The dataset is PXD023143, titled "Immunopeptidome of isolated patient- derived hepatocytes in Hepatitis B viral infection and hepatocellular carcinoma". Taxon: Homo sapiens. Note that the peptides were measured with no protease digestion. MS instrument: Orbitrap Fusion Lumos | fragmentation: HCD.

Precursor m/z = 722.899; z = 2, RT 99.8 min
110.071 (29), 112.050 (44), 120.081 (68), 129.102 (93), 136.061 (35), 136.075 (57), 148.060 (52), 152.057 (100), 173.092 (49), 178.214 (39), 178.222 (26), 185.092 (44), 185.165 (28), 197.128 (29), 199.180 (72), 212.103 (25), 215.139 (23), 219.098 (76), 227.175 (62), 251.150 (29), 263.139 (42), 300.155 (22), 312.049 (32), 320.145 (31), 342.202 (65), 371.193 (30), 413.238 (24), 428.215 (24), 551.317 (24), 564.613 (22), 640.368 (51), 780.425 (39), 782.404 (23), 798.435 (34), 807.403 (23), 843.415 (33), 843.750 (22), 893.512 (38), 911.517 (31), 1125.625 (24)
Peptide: LLDAAGVASLLTTAE (confidence 0.99)
Modified residues: none | Calculated mass: 1443.7821 Da | Matched intensity: 39% | Bond coverage: 9 of 14 | Observed mass: 1443.783 Da | Residues the ladder does not order: A5-V7, A8-S9, L11-T12
Assigned peaks:
148.060: y_1
219.098: y_2
320.145: y_3
227.175: b_2
342.202: b_3
413.238: b_4
640.368: b_7
798.435: b_9
911.517: b_10
780.425: b_9-H2O
893.512: b_10-H2O
199.180: a_2
300.155: int. LDA
371.193: int. LDAA